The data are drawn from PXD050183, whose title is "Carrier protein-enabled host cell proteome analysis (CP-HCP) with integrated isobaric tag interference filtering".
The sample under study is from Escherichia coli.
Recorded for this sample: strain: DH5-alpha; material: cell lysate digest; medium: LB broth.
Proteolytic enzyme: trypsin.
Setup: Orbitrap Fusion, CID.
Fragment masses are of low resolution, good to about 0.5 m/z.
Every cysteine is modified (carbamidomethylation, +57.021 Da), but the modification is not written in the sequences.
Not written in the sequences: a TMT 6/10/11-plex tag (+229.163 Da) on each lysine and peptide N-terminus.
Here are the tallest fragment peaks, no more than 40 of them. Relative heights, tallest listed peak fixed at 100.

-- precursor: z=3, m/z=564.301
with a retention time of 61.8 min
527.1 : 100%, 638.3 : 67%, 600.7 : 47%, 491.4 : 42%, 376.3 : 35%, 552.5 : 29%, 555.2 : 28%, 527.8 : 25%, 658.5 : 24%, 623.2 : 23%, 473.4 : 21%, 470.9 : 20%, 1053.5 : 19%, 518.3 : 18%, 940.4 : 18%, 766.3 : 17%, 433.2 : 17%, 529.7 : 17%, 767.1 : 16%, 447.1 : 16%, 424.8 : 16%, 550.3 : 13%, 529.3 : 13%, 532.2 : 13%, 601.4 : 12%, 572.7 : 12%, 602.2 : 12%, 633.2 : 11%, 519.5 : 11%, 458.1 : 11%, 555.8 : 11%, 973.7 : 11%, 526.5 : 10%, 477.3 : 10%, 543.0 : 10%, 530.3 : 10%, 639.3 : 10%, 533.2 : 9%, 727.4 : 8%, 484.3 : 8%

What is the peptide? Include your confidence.
AEMSEYLFDK, probability 99%

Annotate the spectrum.
- y1, 376.3
- y5^2, 458.1
- b6^2, 470.9
- y2, 491.4
- b7-H2O^2, 518.3
- b7^2, 527.1
- b8^2, 600.7
- y3, 638.3
- y3 isotope, 639.3
- b9^2, 658.5
- b6, 940.4
- b7, 1053.5

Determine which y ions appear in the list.
y1, y2, y3 and y5.

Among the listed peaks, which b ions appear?
b6, b7, b8 and b9.

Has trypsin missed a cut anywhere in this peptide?
Missed cleavages: none.